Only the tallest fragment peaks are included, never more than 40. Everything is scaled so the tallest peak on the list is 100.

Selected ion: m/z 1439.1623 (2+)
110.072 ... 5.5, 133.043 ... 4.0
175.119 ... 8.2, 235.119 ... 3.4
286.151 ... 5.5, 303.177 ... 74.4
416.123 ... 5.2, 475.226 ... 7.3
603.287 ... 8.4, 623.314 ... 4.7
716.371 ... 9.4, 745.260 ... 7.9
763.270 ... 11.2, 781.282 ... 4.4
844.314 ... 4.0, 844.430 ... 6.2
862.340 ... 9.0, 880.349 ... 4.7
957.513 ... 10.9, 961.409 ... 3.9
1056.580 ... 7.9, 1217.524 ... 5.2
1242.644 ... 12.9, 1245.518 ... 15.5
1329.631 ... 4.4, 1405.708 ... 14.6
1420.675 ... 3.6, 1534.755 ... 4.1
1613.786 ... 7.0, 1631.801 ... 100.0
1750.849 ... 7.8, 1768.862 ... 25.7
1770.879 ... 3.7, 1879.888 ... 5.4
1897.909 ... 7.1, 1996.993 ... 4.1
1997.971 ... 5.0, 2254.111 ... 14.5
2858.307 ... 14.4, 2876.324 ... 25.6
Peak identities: y1 +R (175.119), y2 +Q (303.177), y4 +GD (475.226), y5 +Q (603.287), y6 +L (716.371), y7 +Q (844.430), y8 +L (957.513), y9 +V (1056.580), y11 +GE (1242.644), y12 +Y (1405.708), y13 +E (1534.755), y14 +P (1631.801), y15 +H (1768.862), y16 +E (1897.909), y20 (2254.111), b7 (781.282), b8 +V (880.349), b11 +VEH (1245.518), y2-NH3 (286.151), y14-H2O (1613.786), y15-H2O (1750.849), y16-H2O (1879.888), b7-H2O (763.270), b8-H2O (862.340), b9-H2O (961.409), a11 (1217.524), parent (2876.324), internal HP (235.119), immonium H (110.072), immonium C(cam) (133.043)
Top hit: EFAC[Carbamidomethyl]N[Deamidated]GTVVEHPEYGEVLQLQGDQR via the M+1 peak
Match confidence: fairly high, 90%
Could also be: none in contention
Modifications: carbamidomethylation on C4 and deamidation on N5
Formula: C123H186N34O44S
Protein: Eukaryotic translation initiation factor eIF1 (LOC118278568, A0A2H1W5E9)
Location: 63-87

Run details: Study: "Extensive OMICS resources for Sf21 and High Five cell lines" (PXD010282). Species in the dataset: Spodoptera frugiperda and Trichoplusia ni. Recorded for this sample: strain: Sf21; material: cells; extract: tryptic peptides, high pH reversed-phase prefractionated; method: MaxQuant Andromeda peak list, HCD FTMS. The sample was digested using trypsin. These are deconvoluted peaks, so an ion of higher charge, the precursor included, can appear at its 1+ m/z.